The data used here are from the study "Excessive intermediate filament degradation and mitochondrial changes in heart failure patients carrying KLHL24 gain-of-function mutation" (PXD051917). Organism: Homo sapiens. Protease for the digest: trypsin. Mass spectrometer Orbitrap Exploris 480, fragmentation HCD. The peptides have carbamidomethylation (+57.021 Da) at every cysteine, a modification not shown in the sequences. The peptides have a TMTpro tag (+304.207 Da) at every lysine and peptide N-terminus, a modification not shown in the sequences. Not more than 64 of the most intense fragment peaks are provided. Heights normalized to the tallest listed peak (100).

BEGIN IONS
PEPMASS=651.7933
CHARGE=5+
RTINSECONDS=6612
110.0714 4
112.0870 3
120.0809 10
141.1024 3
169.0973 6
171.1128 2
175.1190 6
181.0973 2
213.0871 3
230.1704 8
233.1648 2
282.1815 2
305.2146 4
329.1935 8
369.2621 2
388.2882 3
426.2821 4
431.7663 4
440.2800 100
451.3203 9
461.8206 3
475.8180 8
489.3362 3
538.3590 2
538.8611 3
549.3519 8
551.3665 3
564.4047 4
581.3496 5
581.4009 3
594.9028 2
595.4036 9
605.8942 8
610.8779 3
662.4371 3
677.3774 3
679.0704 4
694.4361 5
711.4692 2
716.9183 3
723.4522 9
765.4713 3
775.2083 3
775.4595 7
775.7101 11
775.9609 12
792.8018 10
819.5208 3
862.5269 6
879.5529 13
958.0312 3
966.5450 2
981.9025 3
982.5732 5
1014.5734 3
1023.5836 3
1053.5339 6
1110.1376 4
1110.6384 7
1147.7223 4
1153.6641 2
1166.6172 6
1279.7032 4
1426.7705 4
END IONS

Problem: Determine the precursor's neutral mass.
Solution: It comes to 3253.930 Da, via (m/z − 1.00728) × 5.

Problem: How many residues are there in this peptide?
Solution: Its length is 24 residues.

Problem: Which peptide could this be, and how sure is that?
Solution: KNVFIIGATNRPDIIDPAILRPGR
Reliability: very high, 99%

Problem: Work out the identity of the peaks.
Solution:
y1: 175.12
y3: 329.19
y6: 711.47
y8: 879.55
y8²⁺: 440.28
y11²⁺: 610.88
y13²⁺: 716.92
y18²⁺: 966.55
b1²⁺: 369.26
b2²⁺: 426.28
b3²⁺: 475.82
b4²⁺: 549.35
b5²⁺: 605.89
b6²⁺: 662.44
b13³⁺: 679.07
b16³⁺: 792.80
y5-NH3: 581.35
y6-NH3: 694.44
y7-NH3: 765.47
y8-NH3: 862.53
y8-NH3²⁺: 431.77
y18-NH3²⁺: 958.03
y19-NH3²⁺: 1014.57
internal-PA-CO: 141.10
internal-PA: 169.10
internal-IG: 171.11
internal-PD: 213.09
internal-PAI: 282.18
internal-PAILR: 551.37
R-NH3 immonium: 112.09
F immonium: 120.08
tag ion: 305.21

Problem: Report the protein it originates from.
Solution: Transitional endoplasmic reticulum ATPase (VCP, P55072), residues 615 to 638.

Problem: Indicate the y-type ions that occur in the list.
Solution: y1, y3, y6, y8, y11, y13 and y18.

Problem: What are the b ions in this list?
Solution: b1, b2, b3, b4, b5, b6, b13 and b16.

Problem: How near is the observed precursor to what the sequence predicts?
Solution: Since the calculated m/z is 651.7927, the error works out to +0.9 ppm.